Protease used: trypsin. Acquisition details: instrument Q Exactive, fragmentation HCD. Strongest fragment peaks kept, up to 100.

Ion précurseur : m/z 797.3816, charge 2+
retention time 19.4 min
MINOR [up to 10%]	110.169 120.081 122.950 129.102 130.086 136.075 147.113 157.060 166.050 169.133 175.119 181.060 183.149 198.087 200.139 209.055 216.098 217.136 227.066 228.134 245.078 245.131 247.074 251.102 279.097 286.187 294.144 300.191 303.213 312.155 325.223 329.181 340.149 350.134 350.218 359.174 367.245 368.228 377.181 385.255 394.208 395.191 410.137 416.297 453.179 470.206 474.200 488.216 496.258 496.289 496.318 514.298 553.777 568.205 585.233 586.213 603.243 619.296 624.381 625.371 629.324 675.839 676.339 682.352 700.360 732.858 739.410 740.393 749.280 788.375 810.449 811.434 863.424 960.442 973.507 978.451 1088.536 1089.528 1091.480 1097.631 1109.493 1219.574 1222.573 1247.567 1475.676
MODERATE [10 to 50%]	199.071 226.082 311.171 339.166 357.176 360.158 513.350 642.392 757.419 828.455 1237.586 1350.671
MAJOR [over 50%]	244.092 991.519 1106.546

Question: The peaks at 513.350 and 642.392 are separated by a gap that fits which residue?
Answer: Here the gap is 129.042, a match for glutamate (E) with its residue mass of 129.043.

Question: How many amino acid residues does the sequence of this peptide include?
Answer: The peptide has 13 residues.

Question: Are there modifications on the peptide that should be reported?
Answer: No.

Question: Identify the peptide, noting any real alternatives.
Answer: ENLMDYADEPLRK, probability 99%

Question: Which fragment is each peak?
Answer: 129.10 (y(1)-H2O) | 130.09 (y(1)-NH3) | 136.08 (imm(Y)) | 147.11 (y(1)) | 200.14 (internal NL-CO) | 216.10 (a(2)) | 217.14 (internal LM-CO) | 226.08 (b(2)-H2O) | 227.07 (b(2)-NH3) | 228.13 (internal NL) | 244.09 (b(2)) | 245.08 (internal DE) | 245.13 (internal LM) | 247.07 (internal MD) | 251.10 (internal DY-CO) | 279.10 (internal DY) | 286.19 (y(2)-NH3) | 303.21 (y(2)) | 329.18 (a(3)) | 339.17 (b(3)-H2O) | 340.15 (b(3)-NH3) | 350.13 (internal DYA) | 357.18 (b(3)) | 359.17 (internal NLM) | 360.16 (internal LMD) | 367.25 (internal PLR) | 410.14 (internal MDY) | 416.30 (y(3)) | 470.21 (b(4)-H2O) | 474.20 (internal NLMD) | 488.22 (b(4)) | 496.26 (y(8)²⁺) | 496.29 (internal EPLR) | 496.32 (y(4)-NH3) | 513.35 (y(4)) | 553.78 (y(9)²⁺) | 585.23 (b(5)-H2O) | 586.21 (b(5)-NH3) | 603.24 (b(5)) | 619.30 (y(10)²⁺) | 624.38 (y(5)-H2O) | 625.37 (y(5)-NH3) | 642.39 (y(5)) | 675.84 (y(11)²⁺) | 676.34 (y(11)²⁺ 13C) | 732.86 (y(12)²⁺) | 739.41 (y(6)-H2O) | 740.39 (y(6)-NH3) | 749.28 (b(6)-NH3) | 757.42 (y(6)) | 788.38 (precursor-H2O²⁺) | 810.45 (y(7)-H2O) | 811.43 (y(7)-NH3) | 828.46 (y(7)) | 973.51 (y(8)-H2O) | 991.52 (y(8)) | 1088.54 (y(9)-H2O) | 1089.53 (y(9)-NH3) | 1106.55 (y(9)) | 1219.57 (y(10)-H2O) | 1237.59 (y(10)) | 1350.67 (y(11))